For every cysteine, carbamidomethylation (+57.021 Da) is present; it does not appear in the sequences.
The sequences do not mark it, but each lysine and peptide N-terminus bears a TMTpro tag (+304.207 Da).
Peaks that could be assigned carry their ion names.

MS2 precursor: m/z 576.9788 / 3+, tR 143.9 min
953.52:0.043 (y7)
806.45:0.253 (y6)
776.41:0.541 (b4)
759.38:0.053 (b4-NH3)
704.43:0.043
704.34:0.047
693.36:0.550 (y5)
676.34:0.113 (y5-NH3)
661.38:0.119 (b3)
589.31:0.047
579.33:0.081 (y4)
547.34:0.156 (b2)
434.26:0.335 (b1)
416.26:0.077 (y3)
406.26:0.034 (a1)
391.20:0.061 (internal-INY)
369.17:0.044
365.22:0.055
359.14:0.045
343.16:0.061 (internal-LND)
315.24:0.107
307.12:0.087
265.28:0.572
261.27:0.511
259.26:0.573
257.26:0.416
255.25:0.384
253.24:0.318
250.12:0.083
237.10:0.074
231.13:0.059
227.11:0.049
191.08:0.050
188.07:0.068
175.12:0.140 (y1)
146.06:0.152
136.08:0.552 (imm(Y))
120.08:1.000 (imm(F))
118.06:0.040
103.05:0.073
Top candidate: ELNDFINYLQR (0.99)
PTMs: only the fixed ones | Theoretical neutral mass: 1727.9167 Da | Mass error: -1.2 ppm | Bonds covered: 9 of 10 | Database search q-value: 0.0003 | Precursor neutral mass: 1727.915 Da | Residues the ladder does not order: L9-Q10

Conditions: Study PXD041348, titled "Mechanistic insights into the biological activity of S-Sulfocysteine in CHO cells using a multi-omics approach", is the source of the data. Source organism: Cricetulus griseus. Sample details: run type: fraction series; strain: CHO-K1 GS; material: cells; extract: tryptic peptides, high pH reversed-phase fraction; fraction: fraction 3. Peptides were generated by digestion with trypsin. What were the spectra measured on? timsTOF Pro.